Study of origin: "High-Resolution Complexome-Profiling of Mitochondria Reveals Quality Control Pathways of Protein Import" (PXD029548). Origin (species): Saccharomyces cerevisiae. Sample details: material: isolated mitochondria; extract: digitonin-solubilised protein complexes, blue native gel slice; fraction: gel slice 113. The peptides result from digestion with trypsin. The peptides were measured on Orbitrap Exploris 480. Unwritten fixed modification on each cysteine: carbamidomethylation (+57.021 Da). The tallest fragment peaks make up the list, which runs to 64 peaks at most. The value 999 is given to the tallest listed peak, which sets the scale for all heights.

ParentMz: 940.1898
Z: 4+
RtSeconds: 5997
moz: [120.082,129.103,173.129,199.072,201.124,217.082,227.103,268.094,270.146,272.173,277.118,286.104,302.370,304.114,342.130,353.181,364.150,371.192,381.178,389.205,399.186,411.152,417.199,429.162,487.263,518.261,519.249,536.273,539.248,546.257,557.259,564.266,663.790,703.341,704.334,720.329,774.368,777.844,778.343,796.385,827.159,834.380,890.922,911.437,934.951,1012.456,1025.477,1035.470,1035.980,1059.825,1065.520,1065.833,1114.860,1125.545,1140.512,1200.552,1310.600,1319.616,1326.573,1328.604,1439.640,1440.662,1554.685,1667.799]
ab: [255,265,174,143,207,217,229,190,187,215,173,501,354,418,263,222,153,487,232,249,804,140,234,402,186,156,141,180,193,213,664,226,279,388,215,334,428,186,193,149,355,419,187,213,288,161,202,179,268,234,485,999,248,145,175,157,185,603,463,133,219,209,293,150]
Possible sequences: {"ESSLFPEDSKPAASELSDSIIDLGEDNHASENTPR": "99%"}
Chemical formula: C157H245N43O64
Calculated monoisotopic mass: 3756.7239 Da
Error: +1.7 ppm
Share of listed intensity explained: 63%
Backbone bonds with an ion: 18 of 34
Source protein: Autophagy-related protein 33 (ATG33, A7A1N4)
Taxon: Saccharomyces cerevisiae
Peak identities: 272.173 = y2, 487.263 = y4, 703.341 = y6, 774.368 = y7, 911.437 = y8, 1025.477 = y9, 1140.512 = y10, 1326.573 = y12, 663.790 = y12++, 1439.640 = y13, 720.329 = y13++, 1554.685 = y14, 777.844 = y14++, 834.380 = y15++, 890.922 = y16++, 1035.470 = y19++, 1319.616 = y25++, 217.082 = b2, 304.114 = b3, 417.199 = b4, 564.266 = b5, 1310.600 = y25-H2O++, 199.072 = b2-H2O, 286.104 = b3-H2O, 399.186 = b4-H2O, 546.257 = b5-H2O, 1200.552 = b11-NH3, 389.205 = a4, 536.273 = a5, 173.129 = int. SL-CO, 201.124 = int. SL, 227.103 = int. PE, 342.130 = int. PED, 429.162 = int. PEDS, 557.259 = int. PEDSK, 120.082 = Imm-F, 778.343 = y14++ M+1, 1035.980 = y19++ M+1